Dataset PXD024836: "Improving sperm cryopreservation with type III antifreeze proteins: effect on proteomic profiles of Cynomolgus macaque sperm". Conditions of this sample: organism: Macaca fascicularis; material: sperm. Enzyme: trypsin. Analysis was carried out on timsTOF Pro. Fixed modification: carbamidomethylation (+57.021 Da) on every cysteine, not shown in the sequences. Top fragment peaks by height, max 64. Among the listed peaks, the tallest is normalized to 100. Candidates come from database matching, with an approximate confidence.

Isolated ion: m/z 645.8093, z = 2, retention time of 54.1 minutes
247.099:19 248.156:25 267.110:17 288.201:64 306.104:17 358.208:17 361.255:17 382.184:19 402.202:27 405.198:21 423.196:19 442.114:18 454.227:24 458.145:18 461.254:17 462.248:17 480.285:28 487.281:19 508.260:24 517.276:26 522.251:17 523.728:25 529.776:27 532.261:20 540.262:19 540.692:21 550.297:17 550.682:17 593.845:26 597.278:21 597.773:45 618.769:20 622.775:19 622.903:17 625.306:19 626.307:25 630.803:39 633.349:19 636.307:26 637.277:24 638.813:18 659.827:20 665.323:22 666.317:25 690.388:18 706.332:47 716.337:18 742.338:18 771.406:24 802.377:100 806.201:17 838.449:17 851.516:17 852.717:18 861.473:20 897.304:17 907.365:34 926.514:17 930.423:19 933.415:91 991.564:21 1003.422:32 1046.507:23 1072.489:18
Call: PFLMHDFDLR
Reliability: 0.99
Molecular formula: C60H87N15O15S | Monoisotopic mass: 1289.6227 Da | Mass error: -14.4 ppm | Explained intensity: 26% | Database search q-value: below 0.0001 | Observed mass: 1289.604 Da | Specificity: one end was not made by the enzyme | Residues whose order the peaks leave open: F7-D8, L9-R10
Peaks accounted for:
m/z 288.201: y(2)
m/z 358.208: b(3)
m/z 550.297: y(4)
m/z 597.278: y(9)²⁺
m/z 626.307: b(5)
m/z 665.323: y(5)
m/z 802.377: y(6)
m/z 933.415: y(7)
m/z 1003.422: b(8)
m/z 1046.507: y(8)